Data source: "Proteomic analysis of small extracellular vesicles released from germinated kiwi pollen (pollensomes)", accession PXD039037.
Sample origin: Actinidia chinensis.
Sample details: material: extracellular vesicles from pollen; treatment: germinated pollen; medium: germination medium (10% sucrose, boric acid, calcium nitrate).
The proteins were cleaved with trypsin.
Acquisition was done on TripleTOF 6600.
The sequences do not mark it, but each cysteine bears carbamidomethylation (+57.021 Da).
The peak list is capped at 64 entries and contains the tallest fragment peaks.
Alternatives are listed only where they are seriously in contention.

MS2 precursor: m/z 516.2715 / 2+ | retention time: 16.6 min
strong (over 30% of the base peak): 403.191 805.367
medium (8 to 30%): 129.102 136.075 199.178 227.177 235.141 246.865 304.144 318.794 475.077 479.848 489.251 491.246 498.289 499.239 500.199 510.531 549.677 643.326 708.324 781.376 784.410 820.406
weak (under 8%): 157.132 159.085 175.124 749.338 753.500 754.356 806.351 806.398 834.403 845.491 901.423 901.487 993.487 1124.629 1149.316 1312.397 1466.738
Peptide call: LIPSSGAGDSK (prob. 0.90)
Modifications: none
Cleavages seen: 3 of 10
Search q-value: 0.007
Observed mass: 1030.528 Da
Residues whose order the peaks leave open: G6-K11
Labelled peaks: 129.102 is y1-H2O | 199.178 is a2 | 227.177 is b2 | 403.191 is y9++ | 498.289 is b5 | 708.324 is y8 | 805.367 is y9 | 901.423 is y10-NH3